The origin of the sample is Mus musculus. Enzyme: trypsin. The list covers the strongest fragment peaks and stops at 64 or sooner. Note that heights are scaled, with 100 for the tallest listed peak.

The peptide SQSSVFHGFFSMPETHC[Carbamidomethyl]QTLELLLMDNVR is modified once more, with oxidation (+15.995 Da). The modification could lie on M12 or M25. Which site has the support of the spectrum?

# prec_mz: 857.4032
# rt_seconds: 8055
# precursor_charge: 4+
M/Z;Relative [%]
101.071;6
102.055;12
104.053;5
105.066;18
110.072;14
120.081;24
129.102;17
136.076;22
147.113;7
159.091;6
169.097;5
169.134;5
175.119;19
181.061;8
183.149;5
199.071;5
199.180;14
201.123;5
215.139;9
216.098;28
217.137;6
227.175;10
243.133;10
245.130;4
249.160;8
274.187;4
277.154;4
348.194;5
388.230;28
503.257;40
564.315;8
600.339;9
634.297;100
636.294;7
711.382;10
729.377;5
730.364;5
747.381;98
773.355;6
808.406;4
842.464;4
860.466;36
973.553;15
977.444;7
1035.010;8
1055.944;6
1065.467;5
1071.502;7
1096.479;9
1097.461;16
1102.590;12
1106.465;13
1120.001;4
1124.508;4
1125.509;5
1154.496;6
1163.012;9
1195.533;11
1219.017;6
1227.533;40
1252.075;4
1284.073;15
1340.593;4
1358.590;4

The assignment to M12 agrees with y5 at 634.297, y6 at 747.381 and b21(2+) at 1227.533, while the assignment to M25 does not. The site is M12, and the peptide is written SQSSVFHGFFSM[Oxidation]PETHC[Carbamidomethyl]QTLELLLMDNVR.

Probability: 0.99
What each peak is: 175.119 (y1), 274.187 (y2), 388.230 (y3), 503.257 (y4), 634.297 (y5), 747.381 (y6), 860.466 (y7), 973.553 (y8), 1102.590 (y9), 1035.010 (y17(2+)), 216.098 (b2), 636.294 (b6), 773.355 (b7), 977.444 (b9), 1124.508 (b10), 1358.590 (b12), 1055.944 (b18(2+)), 1106.465 (b19(2+)), 1163.012 (b20(2+)), 1227.533 (b21(2+)), 1284.073 (b22(2+)), 1340.593 (b23(2+)), 729.377 (y6-18), 730.364 (y6-17), 842.464 (y7-18), 199.071 (b2-17), 1097.461 (b19-18(2+)), 1154.496 (b20-17(2+)), 1219.017 (b21-17(2+)), 199.180 (LL-28 internal), 215.139 (TL internal), 217.137 (LM-28 internal), 227.175 (LL internal), 243.133 (LE internal), 245.130 (LM internal), 101.071 (imm. Q), 102.055 (imm. E), 104.053 (imm. M), 110.072 (imm. H), 120.081 (imm. F), 1125.509 (b10 iso1)